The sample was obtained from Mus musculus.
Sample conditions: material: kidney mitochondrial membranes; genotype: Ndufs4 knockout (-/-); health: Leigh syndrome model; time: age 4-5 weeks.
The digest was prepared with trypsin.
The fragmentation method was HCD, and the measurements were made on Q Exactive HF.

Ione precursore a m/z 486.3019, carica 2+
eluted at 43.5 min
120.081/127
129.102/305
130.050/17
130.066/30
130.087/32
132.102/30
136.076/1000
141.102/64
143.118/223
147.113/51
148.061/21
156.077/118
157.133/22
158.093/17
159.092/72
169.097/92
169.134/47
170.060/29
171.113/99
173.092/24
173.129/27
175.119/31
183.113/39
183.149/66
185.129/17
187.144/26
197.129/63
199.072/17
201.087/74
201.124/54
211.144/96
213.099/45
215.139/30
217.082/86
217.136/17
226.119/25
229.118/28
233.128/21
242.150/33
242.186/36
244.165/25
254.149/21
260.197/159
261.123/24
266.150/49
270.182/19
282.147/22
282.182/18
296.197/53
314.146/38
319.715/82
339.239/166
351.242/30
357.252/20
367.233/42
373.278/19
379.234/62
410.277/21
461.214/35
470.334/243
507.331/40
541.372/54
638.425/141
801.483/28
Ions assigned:
* 132.102 = y1 +I
* 260.197 = y2 +K
* 373.278 = y3 +L
* 470.334 = y4 +P
* 541.372 = y5 +A
* 638.425 = y6 +P
* 319.715 = y6 2+
* 801.483 = y7 +Y
* 171.113 = b2 +GL
* 242.186 = y2-H2O
* 143.118 = a2
* 141.102 = internal-PA-CO
* 169.097 = internal-PA
* 183.149 = internal-PL-CO
* 211.144 = internal-PL
* 233.128 = internal-YP-CO
* 261.123 = internal-YP
* 266.150 = internal-PAP
* 282.182 = internal-APL
* 339.239 = internal-PLK
* 379.234 = internal-PAPL
* 410.277 = internal-APLK
* 507.331 = internal-PAPLK
* 136.076 = imm(Y)
Peptide call: GLYPAPLKI (confidence 99%)
PTMs: none | Molecular formula: C48H78N10O11 | Monoisotopic mass: 970.5852 Da | Error: +4.2 ppm | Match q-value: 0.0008 | Measured neutral mass: 970.589 Da | Specificity: one end was not made by the enzyme | Order taken from the database: G1-L2